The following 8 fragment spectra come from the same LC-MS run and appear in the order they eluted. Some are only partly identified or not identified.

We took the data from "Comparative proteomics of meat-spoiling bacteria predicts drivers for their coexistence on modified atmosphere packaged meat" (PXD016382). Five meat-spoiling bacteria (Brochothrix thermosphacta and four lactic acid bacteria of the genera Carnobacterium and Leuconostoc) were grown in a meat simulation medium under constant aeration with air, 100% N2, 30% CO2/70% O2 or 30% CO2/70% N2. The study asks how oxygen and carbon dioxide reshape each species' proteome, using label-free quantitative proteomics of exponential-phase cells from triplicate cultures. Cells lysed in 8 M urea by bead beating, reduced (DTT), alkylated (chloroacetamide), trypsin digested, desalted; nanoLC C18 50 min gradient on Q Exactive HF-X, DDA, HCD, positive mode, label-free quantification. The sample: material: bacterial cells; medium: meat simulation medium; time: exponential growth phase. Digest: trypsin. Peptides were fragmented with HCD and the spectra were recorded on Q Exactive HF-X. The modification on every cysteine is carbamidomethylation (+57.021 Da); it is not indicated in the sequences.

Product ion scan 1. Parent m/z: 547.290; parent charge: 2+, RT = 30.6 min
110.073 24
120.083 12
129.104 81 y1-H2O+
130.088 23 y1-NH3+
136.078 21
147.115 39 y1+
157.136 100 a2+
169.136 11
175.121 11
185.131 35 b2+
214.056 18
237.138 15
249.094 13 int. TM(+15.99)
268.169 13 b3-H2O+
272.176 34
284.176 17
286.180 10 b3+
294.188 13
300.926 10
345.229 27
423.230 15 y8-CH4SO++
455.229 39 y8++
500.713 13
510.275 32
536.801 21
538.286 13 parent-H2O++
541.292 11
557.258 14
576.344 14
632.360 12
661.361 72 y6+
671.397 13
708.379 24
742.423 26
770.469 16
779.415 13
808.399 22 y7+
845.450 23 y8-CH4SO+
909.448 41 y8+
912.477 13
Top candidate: AITM(+15.99)N(+0.98)GTQLK, probability 0.70
Neutral mass: 1092.565 Da

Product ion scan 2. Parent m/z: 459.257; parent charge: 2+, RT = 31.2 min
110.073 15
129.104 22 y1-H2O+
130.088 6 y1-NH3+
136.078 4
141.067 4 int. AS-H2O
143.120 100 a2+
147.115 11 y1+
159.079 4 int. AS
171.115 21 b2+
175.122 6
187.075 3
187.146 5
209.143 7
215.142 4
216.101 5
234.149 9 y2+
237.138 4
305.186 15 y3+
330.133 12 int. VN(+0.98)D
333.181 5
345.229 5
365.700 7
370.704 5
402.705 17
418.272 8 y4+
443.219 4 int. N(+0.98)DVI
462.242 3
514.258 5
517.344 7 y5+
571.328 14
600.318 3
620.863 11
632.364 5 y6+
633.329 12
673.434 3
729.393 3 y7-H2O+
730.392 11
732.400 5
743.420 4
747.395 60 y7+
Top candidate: AVN(+0.98)DVIASK, probability 0.99
Modifications: deamidation on N3
Chemical formula: C39H68N10O15
Backbone bonds with an ion: 7 of 8
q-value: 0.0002
Neutral mass: 916.499 Da

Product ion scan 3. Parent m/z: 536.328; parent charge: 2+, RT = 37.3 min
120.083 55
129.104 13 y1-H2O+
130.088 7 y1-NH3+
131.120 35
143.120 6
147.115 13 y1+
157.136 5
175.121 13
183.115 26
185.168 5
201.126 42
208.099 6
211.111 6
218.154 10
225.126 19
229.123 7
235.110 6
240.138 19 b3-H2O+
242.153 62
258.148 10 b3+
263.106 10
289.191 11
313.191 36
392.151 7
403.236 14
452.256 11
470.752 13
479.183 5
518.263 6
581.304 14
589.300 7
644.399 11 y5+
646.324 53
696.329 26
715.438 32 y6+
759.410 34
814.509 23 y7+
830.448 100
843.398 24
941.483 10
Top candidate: GSIVAIRPMK, probability 0.85
Modifications: none
Chemical formula: C47H86N14O12S
Backbone bonds with an ion: 4 of 9
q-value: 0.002
Neutral mass: 1070.641 Da

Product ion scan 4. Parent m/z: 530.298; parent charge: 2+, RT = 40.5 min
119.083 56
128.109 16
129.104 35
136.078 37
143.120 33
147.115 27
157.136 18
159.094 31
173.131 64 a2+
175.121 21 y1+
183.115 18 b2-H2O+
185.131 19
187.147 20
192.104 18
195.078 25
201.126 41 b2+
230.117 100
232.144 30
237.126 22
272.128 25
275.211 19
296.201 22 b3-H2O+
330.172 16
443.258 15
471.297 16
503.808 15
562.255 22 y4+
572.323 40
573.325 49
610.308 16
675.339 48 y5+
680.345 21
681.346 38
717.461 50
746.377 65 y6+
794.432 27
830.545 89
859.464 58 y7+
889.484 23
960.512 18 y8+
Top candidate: VTLALEEER, probability 0.99
Modifications: none
Chemical formula: C45H78N12O17
Backbone bonds with an ion: 6 of 8
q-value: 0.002
Neutral mass: 1058.581 Da

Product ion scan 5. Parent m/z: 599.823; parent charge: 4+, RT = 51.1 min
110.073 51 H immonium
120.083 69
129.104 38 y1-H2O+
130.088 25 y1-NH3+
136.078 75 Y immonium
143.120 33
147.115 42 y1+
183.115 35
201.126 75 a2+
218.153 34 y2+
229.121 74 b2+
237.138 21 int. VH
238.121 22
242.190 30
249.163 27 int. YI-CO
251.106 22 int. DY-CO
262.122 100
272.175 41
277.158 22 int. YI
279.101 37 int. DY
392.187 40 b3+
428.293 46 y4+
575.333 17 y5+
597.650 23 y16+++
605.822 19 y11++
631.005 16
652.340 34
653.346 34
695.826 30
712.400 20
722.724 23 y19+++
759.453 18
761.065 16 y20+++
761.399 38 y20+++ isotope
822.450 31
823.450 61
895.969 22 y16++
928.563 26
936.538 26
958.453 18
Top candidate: IDYIVHQMALAGLEQHM(+15.99)PLAK isolated at M+2, probability 0.85
Modifications: oxidation on M17
Chemical formula: C107H172N28O30S2
Backbone bonds with an ion: 9 of 20
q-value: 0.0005
Neutral mass: 2395.263 Da (M+2 peak)

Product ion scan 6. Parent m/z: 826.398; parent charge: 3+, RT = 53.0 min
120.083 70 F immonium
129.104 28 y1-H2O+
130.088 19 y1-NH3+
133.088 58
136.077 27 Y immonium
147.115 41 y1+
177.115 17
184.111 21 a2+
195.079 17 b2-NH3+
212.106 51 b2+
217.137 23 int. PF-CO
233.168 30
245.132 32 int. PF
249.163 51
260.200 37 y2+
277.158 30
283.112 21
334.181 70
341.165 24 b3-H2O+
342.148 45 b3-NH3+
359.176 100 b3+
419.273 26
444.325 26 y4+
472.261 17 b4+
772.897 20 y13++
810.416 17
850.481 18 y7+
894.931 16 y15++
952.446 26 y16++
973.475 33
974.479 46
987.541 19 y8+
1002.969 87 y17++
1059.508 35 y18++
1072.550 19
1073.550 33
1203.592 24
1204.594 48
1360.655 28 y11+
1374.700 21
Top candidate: NPFITDEDAIDEEHYQDALLK isolated at M+1, probability 0.99
Modifications: none
Chemical formula: C109H162N26O40
Backbone bonds with an ion: 12 of 20
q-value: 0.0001
Neutral mass: 2476.172 Da (M+1 peak)

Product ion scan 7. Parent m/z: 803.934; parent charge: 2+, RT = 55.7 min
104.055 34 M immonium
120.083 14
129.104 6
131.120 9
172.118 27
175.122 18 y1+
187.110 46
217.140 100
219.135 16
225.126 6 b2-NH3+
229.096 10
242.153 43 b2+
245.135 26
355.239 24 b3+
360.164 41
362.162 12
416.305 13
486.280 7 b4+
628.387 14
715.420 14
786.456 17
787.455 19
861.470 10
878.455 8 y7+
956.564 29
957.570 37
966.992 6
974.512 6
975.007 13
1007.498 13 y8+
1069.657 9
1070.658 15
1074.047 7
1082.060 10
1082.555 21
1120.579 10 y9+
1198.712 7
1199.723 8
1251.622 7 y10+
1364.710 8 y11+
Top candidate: LQLMIESQLEM(+15.99)VR isolated at M+1, probability 0.99
Modifications: oxidation on M11
Chemical formula: C68H120N18O22S2
Backbone bonds with an ion: 6 of 12
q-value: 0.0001
Neutral mass: 1605.853 Da (M+1 peak)

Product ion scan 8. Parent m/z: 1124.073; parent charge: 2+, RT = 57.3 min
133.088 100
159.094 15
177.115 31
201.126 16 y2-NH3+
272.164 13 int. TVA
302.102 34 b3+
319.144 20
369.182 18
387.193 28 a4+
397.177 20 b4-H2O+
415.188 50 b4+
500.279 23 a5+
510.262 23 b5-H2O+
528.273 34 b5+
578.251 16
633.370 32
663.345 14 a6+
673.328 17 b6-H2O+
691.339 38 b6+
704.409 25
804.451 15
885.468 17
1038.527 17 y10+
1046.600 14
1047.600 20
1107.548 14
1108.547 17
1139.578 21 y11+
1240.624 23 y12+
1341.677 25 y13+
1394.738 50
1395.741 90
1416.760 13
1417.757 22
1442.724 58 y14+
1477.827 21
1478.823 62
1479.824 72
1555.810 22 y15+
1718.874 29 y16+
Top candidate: EGDLIYITTTTSTAMETTVAK isolated at M+1, probability 0.90
Modifications: none
Chemical formula: C96H160N22O37S
Backbone bonds with an ion: 9 of 20
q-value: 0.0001
Neutral mass: 2246.131 Da (M+1 peak)